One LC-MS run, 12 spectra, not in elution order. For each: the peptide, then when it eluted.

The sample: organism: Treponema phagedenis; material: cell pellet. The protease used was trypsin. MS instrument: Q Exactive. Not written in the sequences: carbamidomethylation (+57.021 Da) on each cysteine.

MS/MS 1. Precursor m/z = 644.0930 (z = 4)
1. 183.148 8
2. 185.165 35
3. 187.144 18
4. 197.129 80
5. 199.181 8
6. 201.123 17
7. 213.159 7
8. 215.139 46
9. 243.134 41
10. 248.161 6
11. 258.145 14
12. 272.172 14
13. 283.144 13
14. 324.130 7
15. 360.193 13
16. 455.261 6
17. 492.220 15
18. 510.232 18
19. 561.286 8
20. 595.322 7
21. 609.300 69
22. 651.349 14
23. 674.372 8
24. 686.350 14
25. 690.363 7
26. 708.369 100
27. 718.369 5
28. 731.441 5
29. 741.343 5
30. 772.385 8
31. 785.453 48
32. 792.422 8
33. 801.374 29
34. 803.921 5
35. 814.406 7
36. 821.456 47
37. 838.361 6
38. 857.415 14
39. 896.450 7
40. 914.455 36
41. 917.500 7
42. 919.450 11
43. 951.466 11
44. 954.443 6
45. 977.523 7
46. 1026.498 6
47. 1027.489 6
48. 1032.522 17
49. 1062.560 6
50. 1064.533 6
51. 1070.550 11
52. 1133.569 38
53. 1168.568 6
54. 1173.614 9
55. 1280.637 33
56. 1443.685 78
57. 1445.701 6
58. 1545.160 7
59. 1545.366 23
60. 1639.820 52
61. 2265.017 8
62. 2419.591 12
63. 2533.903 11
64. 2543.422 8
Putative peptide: AHDSVVVLLPVYFTDDKIADVEK
Assignment confidence: 0.99
Lower-ranked matches: -
Matched peaks: int VL-CO 185.165 | int PV 197.129 | int VL 213.159 | y2-H2O 258.145 | b3 324.130 | int PVY 360.193 | b5-H2O 492.220 | b5 510.232 | y5 561.286 | b6 609.300 | y6 674.372 | b7-H2O 690.363 | b7 708.369 | b8 821.456 | y8 917.500 | y9 1032.522 | y10 1133.569 | y11 1280.637 | y14 1639.820
Recorded at 66.2 min

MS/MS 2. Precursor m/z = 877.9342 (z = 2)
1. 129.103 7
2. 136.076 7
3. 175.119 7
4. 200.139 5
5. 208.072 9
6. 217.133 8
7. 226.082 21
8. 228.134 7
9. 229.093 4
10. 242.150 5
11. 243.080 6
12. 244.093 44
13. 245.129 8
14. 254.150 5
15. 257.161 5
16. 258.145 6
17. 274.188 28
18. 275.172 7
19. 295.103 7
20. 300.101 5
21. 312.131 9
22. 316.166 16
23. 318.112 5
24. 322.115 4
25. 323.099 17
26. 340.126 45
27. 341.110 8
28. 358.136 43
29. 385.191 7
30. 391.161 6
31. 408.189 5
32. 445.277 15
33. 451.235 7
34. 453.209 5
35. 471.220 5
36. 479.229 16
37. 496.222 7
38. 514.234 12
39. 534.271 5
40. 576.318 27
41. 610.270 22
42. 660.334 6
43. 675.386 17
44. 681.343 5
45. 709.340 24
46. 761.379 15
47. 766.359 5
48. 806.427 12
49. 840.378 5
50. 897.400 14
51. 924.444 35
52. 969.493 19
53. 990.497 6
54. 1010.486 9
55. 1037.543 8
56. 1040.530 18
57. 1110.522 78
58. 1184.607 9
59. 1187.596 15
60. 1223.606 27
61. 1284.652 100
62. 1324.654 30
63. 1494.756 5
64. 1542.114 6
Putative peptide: ENNLPFAYMVMGIQK
Assignment confidence: 0.99
Lower-ranked matches: -
Matched peaks: y1-H2O 129.103 | Y immonium 136.076 | int NL-CO 200.139 | int PF-CO 217.133 | b2-H2O 226.082 | int NL 228.134 | int NN 229.093 | int IQ 242.150 | b2 244.093 | int PF 245.129 | y2-H2O 257.161 | y2-NH3 258.145 | y2 275.172 | int PFA 316.166 | b3-H2O 340.126 | b3-NH3 341.110 | b3 358.136 | y4 445.277 | b4-H2O 453.209 | b4 471.220 | int PFAY 479.229 | y5 576.318 | int PFAYM 610.270 | y6 675.386 | int PFAYMV 709.340 | y7 806.427 | y8 969.493 | y9 1040.530 | y10 1187.596 | y11 1284.652 | y13-NH3 1494.756
Recorded at 73.3 min

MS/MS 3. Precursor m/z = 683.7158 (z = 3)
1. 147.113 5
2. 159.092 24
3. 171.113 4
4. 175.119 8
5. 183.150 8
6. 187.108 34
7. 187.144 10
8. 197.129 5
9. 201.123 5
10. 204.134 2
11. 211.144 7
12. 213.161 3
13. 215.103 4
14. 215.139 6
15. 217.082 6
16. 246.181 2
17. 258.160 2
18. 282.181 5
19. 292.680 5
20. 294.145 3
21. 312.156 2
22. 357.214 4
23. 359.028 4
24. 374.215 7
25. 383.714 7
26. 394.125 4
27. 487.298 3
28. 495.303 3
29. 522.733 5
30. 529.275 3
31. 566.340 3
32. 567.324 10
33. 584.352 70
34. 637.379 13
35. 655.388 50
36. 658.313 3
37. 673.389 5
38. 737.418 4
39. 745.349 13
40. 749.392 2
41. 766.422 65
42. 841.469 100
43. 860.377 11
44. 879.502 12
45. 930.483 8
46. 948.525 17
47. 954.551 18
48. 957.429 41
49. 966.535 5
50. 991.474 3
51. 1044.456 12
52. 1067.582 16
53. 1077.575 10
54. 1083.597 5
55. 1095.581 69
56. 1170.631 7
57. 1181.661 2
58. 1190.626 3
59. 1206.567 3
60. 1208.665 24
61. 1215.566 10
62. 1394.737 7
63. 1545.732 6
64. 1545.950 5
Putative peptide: QRPIAAEISEIWAPLAQR
Assignment confidence: 0.99
Lower-ranked matches: -
Matched peaks: W immonium 159.092 | y1 175.119 | int PI-CO 183.150 | int IS 201.123 | int PI 211.144 | int SE 217.082 | int PIA 282.181 | y5++ 292.680 | y3 374.215 | b7++ 383.714 | y4 487.298 | b4 495.303 | b5 566.340 | y5-NH3 567.324 | y5 584.352 | b6 637.379 | y6 655.388 | b7-NH3 749.392 | b7 766.422 | y7 841.469 | b8 879.502 | b9-H2O 948.525 | y8 954.551 | b9 966.535 | a10 1067.582 | b10-H2O 1077.575 | y9 1083.597 | b10 1095.581 | y10 1170.631 | b11 1208.665 | b12 1394.737
Recorded at 67.5 min

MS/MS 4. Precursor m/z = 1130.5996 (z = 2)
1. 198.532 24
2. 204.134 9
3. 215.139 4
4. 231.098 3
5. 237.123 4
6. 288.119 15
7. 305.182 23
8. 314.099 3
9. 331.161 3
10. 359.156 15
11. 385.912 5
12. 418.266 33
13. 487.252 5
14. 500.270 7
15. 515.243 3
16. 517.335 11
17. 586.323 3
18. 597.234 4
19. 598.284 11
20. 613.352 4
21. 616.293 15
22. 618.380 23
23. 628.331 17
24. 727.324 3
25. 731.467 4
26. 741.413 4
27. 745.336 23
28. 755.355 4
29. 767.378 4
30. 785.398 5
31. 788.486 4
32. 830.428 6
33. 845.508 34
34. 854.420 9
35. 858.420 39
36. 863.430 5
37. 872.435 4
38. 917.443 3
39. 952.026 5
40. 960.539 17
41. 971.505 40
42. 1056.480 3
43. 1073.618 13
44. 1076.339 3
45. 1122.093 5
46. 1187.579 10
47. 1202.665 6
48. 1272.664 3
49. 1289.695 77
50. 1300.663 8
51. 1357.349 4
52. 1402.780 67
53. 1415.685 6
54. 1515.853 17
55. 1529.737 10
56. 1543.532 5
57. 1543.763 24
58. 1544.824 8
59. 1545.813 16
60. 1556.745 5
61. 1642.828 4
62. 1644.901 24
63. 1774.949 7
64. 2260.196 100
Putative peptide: TEGAKEEIISEIDGGITVLTGK
Assignment confidence: 0.99
Lower-ranked matches: -
Matched peaks: y2 204.134 | int IT 215.139 | b2 231.098 | b3 288.119 | y3 305.182 | a4 331.161 | b4 359.156 | y4 418.266 | b5 487.252 | int KEEI 500.270 | y5 517.335 | b6-H2O 598.284 | b6 616.293 | y6 618.380 | b7-H2O 727.324 | y7 731.467 | b7 745.336 | y8 788.486 | a8 830.428 | y9 845.508 | b8 858.420 | b17-H2O++ 863.430 | b17++ 872.435 | y10 960.539 | b9 971.505 | y11 1073.618 | p-NH3++ 1122.093 | b11 1187.579 | y12 1202.665 | y13-NH3 1272.664 | y13 1289.695 | b12 1300.663 | y14 1402.780 | b13 1415.685 | y15 1515.853 | b15 1529.737 | b16 1642.828 | y16 1644.901 | p 2260.196
Recorded at 71.5 min

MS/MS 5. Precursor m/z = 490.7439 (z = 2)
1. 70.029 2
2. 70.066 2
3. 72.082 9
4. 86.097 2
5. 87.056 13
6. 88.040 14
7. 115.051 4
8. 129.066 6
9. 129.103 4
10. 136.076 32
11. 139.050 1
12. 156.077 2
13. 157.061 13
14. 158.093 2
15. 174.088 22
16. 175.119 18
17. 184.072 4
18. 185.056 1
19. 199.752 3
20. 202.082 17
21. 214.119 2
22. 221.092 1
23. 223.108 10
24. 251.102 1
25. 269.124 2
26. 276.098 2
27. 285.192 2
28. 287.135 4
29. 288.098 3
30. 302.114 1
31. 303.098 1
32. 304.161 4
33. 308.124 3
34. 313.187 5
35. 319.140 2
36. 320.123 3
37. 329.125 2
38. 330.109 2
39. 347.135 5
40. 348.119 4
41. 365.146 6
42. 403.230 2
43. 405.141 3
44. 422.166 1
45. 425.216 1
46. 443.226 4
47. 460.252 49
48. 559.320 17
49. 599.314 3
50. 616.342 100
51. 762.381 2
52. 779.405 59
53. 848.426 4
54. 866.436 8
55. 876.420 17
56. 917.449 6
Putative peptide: NSYGVGVER
Assignment confidence: 0.99
Lower-ranked matches: -
Matched peaks: V immonium 72.082 | a1 87.056 | Y immonium 136.076 | y1-NH3 158.093 | a2 174.088 | y1 175.119 | b2-H2O 184.072 | b2-NH3 185.056 | b2 202.082 | int GVG 214.119 | int YG 221.092 | int SY-CO 223.108 | int SY 251.102 | y2-NH3 287.135 | y2 304.161 | int SYG 308.124 | int GVGV 313.187 | b3-H2O 347.135 | b3-NH3 348.119 | b3 365.146 | y3 403.230 | b4-NH3 405.141 | b4 422.166 | y4-NH3 443.226 | y4 460.252 | y5 559.320 | y6-NH3 599.314 | y6 616.342 | y7-NH3 762.381 | y7 779.405 | y8-H2O 848.426 | y8 866.436
Recorded at 27.3 min

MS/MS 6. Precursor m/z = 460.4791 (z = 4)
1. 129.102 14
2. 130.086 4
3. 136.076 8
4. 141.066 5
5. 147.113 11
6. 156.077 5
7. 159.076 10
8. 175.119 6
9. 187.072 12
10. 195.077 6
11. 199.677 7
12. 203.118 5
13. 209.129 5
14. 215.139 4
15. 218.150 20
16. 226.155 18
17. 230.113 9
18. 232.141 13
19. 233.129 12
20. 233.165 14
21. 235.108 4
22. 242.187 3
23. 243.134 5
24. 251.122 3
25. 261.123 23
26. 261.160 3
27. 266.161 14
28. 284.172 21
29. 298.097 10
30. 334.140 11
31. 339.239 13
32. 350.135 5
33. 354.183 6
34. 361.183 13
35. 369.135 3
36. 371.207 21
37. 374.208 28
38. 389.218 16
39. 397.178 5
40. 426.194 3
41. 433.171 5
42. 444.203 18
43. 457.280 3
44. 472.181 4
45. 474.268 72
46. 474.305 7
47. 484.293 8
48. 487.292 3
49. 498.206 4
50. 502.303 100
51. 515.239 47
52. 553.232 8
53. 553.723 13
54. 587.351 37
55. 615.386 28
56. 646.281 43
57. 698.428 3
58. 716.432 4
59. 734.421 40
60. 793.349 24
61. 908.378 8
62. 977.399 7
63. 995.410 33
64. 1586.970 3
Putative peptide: KPYLITQSDFMACHK
Assignment confidence: 0.99
Lower-ranked matches: -
Matched peaks: y1-H2O 129.102 | y1-NH3 130.086 | Y immonium 136.076 | y1 147.113 | b2-NH3 209.129 | int IT 215.139 | b2 226.155 | int TQ 230.113 | int PY-CO 233.129 | int PY 261.123 | y2-H2O 266.161 | y2 284.172 | int CH 298.097 | int SDF 350.135 | int ACH 369.135 | b3-H2O 371.207 | int PYL 374.208 | b3 389.218 | y6++ 397.178 | y3-H2O 426.194 | y3 444.203 | a4 474.305 | b4-H2O 484.293 | int PYLI 487.292 | y8++ 498.206 | b4 502.303 | y4 515.239 | y9-H2O++ 553.232 | y9-NH3++ 553.723 | b5 615.386 | y5 646.281 | b6-H2O 698.428 | b6 716.432 | y6 793.349 | y7 908.378 | y8-H2O 977.399 | y8 995.410
Looks chimeric with: GEFIIEGR [z=2] - y1 175.119 | b2 187.072 | y2 232.141 | b3 334.140 | y3 361.183 | y4 474.268 | y5 587.351 | y6 734.421
Recorded at 41.6 min

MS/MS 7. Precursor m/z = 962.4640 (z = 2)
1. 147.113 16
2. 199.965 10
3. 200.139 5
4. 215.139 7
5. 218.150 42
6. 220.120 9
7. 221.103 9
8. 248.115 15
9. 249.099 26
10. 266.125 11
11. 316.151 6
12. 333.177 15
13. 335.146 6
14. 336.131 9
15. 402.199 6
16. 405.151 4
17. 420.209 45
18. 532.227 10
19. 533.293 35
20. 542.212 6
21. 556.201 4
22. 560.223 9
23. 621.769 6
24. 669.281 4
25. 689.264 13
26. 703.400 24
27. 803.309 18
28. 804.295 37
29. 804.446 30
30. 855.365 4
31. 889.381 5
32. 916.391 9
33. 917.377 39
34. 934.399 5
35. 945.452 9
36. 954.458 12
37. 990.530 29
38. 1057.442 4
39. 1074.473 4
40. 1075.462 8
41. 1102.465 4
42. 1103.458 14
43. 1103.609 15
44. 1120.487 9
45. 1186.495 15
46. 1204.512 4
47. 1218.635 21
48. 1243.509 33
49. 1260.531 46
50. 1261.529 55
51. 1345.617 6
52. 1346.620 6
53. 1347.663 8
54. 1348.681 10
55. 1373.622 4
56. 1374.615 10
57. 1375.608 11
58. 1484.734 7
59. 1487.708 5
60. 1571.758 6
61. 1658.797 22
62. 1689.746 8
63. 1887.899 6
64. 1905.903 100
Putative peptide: QHSSHEDLWTGIISDAK
Assignment confidence: 0.99
Lower-ranked matches: -
Matched peaks: y1 147.113 | y2-H2O 200.139 | y2 218.150 | b2-H2O 248.115 | b2-NH3 249.099 | b2 266.125 | y3-NH3 316.151 | y3 333.177 | b3-H2O 335.146 | b3-NH3 336.131 | y4-H2O 402.199 | y4 420.209 | y5 533.293 | b5-NH3 560.223 | b6-NH3 689.264 | y7 703.400 | b7-H2O 803.309 | b7-NH3 804.295 | y8 804.446 | b8-H2O 916.391 | b8-NH3 917.377 | b8 934.399 | y9 990.530 | b9-H2O 1102.465 | b9-NH3 1103.458 | y10 1103.609 | b9 1120.487 | b10-NH3 1204.512 | y11 1218.635 | b11-H2O 1260.531 | b11-NH3 1261.529 | b12-H2O 1373.622 | b12-NH3 1374.615 | b12-NH3 13C 1375.608 | y13 1484.734 | y14 1571.758 | y15 1658.797 | b15-NH3 1689.746
Recorded at 47.6 min

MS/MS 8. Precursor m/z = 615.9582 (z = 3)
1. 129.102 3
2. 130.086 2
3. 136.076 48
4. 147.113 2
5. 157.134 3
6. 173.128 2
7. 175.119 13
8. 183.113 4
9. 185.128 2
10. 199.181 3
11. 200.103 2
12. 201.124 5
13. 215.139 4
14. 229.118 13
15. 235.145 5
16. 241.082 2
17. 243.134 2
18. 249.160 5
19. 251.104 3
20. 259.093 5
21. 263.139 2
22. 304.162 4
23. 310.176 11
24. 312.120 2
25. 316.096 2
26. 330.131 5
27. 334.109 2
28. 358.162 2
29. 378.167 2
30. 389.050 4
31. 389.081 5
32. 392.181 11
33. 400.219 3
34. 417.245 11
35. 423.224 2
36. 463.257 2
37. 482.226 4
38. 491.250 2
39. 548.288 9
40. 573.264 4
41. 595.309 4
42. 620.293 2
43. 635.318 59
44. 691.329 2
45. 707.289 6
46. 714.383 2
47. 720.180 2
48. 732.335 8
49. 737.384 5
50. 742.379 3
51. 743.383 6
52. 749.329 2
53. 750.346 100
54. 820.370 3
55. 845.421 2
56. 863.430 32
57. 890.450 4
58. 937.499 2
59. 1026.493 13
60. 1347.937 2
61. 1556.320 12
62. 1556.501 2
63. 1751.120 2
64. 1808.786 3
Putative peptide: LDYVEEAYIDSMLER
Assignment confidence: 0.99
Lower-ranked matches: -
Matched peaks: Y immonium 136.076 | y1 175.119 | a2 201.124 | int LE-CO 215.139 | b2 229.118 | int YV-CO 235.145 | int EE-H2O 241.082 | int LE 243.134 | int EE 259.093 | int YV 263.139 | y2 304.162 | int EEA-H2O 312.120 | int DSM-H2O 316.096 | int EEA 330.131 | int DSM 334.109 | int VEE 358.162 | int DYV 378.167 | b3 392.181 | y3-NH3 400.219 | y3 417.245 | a4 463.257 | b4 491.250 | y4 548.288 | b5 620.293 | y5 635.318 | y6-H2O 732.335 | b6 749.329 | y6 750.346 | b7 820.370 | y7-H2O 845.421 | y7 863.430 | y8 1026.493
Recorded at 72.4 min

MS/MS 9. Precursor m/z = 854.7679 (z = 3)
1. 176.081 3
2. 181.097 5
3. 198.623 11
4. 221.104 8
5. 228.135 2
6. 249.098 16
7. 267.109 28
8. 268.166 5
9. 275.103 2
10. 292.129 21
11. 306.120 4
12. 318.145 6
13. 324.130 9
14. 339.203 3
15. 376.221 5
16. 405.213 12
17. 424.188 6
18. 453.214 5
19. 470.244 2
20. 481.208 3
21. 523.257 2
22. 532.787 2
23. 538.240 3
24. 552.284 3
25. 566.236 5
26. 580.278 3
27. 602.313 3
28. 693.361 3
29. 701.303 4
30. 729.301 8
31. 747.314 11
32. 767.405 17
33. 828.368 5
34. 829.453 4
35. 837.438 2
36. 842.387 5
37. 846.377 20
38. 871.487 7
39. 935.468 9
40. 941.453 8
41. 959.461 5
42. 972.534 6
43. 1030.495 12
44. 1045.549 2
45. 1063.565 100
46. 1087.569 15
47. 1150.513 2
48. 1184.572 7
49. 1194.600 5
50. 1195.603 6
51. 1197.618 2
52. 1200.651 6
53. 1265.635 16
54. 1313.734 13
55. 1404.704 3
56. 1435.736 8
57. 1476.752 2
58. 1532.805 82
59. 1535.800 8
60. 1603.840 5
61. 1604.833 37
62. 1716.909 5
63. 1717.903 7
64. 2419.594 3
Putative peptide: EHGPYYVIAPGIAMPHARPETGAK
Assignment confidence: 0.99
Lower-ranked matches: -
Matched peaks: b2-H2O 249.098 | b2 267.109 | int PGI 268.166 | b3-H2O 306.120 | int GPY 318.145 | b3 324.130 | int IAPG 339.203 | y4 376.221 | int PYY 424.188 | int PGIAM 470.244 | int GPYY 481.208 | int PYYV 523.257 | b5-H2O 566.236 | y6 602.313 | b6-H2O 729.301 | b6 747.314 | b7-H2O 828.368 | y8 829.453 | b7 846.377 | b8-H2O 941.453 | b8 959.461 | b9 1030.495 | y10-H2O 1045.549 | y10 1063.565 | b11 1184.572 | y11 1194.600 | y11 13C 1195.603 | y12 1265.635 | y14 1435.736 | y15 1532.805 | y16 1603.840 | y17 1716.909 | y17 13C 1717.903
Recorded at 44.6 min

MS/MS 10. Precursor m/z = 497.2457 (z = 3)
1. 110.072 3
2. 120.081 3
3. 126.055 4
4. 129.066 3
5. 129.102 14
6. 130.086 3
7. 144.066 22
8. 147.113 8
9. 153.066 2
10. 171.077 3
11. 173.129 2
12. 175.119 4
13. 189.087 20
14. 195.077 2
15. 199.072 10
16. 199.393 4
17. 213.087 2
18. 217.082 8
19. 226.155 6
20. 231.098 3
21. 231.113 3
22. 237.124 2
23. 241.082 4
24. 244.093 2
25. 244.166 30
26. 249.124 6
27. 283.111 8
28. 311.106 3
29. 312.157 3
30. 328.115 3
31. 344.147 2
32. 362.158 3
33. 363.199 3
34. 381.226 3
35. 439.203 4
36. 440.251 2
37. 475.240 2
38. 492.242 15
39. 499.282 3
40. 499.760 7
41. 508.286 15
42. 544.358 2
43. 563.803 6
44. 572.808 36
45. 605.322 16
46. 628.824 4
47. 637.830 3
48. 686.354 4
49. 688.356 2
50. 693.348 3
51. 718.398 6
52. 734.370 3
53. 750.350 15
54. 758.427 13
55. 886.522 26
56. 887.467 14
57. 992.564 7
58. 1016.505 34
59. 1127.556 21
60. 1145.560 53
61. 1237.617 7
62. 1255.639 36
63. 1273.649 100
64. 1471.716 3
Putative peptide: DTEEEGREQLRK
Assignment confidence: 0.99
Lower-ranked matches: -
Matched peaks: y1-H2O 129.102 | y1-NH3 130.086 | y1 147.113 | a2 189.087 | b2-H2O 199.072 | int TE-H2O 213.087 | b2 217.082 | int TE 231.098 | b3-H2O 328.115 | y8-H2O++ 499.282 | y8++ 508.286 | y4 544.358 | y9-H2O++ 563.803 | y9++ 572.808 | y7 886.522 | y10-H2O 1255.639 | y10 1273.649
Recorded at 18.1 min

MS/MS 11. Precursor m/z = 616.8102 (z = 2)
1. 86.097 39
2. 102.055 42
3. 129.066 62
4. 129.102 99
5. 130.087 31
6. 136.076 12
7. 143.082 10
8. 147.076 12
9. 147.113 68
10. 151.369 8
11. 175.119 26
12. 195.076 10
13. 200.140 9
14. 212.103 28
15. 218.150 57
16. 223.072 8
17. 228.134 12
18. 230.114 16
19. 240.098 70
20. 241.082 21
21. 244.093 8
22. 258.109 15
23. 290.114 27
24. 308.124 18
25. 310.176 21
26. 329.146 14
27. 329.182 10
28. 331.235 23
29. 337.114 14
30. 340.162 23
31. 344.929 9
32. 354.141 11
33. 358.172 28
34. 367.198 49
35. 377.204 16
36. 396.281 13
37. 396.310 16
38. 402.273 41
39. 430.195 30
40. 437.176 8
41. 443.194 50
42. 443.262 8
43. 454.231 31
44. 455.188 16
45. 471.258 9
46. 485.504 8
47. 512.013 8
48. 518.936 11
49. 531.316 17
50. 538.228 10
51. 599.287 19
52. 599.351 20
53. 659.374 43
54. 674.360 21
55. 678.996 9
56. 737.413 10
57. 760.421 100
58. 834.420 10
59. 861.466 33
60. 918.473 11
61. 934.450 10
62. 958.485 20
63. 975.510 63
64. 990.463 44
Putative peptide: EQNTTQEAIAK
Assignment confidence: 0.99
Lower-ranked matches: -
Matched peaks: L/I immonium 86.097 | a1 102.055 | y1-H2O 129.102 | y1-NH3 130.087 | y1 147.113 | y2-H2O 200.140 | y2 218.150 | a2 230.114 | b2-H2O 240.098 | b2-NH3 241.082 | b2 258.109 | int QEA 329.146 | y3 331.235 | b3-H2O 354.141 | y4 402.273 | int TQEA 430.195 | b4-H2O 455.188 | y5 531.316 | y6 659.374 | y7 760.421 | y8 861.466 | y9-NH3 958.485 | y9 975.510
Recorded at 19.8 min

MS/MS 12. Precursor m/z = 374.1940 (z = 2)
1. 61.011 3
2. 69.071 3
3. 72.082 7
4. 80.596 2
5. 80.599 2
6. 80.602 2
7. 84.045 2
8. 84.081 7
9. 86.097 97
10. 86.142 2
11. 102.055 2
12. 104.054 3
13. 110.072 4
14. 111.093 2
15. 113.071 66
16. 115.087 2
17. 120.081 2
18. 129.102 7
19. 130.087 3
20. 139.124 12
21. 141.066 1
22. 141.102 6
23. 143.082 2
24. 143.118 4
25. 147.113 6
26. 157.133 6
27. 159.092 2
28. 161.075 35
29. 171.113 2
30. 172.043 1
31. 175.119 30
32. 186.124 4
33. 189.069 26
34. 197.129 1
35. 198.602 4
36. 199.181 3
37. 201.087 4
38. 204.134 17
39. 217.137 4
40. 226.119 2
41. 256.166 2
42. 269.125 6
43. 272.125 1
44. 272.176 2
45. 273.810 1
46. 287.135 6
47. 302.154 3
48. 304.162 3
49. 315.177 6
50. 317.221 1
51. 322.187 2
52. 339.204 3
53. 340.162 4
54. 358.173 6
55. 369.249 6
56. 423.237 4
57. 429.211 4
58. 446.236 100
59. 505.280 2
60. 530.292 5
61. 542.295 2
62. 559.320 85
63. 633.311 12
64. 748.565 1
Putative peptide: GMLAAER
Assignment confidence: 0.85
Lower-ranked matches: -
Matched peaks: E-H2O immonium 84.045 | L/I immonium 86.097 | E immonium 102.055 | M immonium 104.054 | int AA-CO 115.087 | int AA 143.082 | a2 161.075 | y1 175.119 | b2 189.069 | int AE 201.087 | int LAA 256.166 | int AAE 272.125 | y2-NH3 287.135 | b3 302.154 | y2 304.162 | y3-NH3 358.173 | y4-NH3 429.211 | y4 446.236 | y5-NH3 542.295 | y5 559.320
Recorded at 24.6 min